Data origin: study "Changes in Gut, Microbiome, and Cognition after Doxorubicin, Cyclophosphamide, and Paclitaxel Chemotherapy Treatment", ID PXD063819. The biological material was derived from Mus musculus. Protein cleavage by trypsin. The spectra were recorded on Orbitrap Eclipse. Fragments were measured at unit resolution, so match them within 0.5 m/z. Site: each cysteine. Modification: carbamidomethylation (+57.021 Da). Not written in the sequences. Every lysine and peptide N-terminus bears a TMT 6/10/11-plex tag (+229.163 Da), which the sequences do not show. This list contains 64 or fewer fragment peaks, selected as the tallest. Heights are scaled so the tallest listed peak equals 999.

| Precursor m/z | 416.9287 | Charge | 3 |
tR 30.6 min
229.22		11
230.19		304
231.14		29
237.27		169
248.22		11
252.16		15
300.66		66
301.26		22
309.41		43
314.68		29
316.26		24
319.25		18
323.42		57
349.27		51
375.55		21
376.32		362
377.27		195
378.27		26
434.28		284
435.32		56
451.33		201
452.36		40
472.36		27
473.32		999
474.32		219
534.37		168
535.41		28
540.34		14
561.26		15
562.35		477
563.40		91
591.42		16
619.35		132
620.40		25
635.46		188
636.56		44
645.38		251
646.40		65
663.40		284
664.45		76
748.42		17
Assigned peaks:
376.32 → y1
473.32 → y2
237.27 → y2^2
434.28 → b2
562.35 → b3
663.40 → b4
645.38 → b4-18
349.27 → a1
534.37 → a3
435.32 → b2 isotope
474.32 → y2 isotope
563.40 → b3 isotope
664.45 → b4 isotope
Best match: FGQTLPK (secure)
Modifications: only the fixed ones; Elemental formula: C53[13C]8H99N11[15N]2O14; Calculated monoisotopic mass: 1247.7644 Da; Matched intensity: 67%; Bonds covered: 5 of 6; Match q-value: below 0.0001; From protein: Diamine oxidase [copper-containing] (Aoc1, Q8JZQ5); Location: 569-575; Species: Mus musculus; Measured neutral mass: 1247.764 Da; Residues the ladder does not order: F1-G2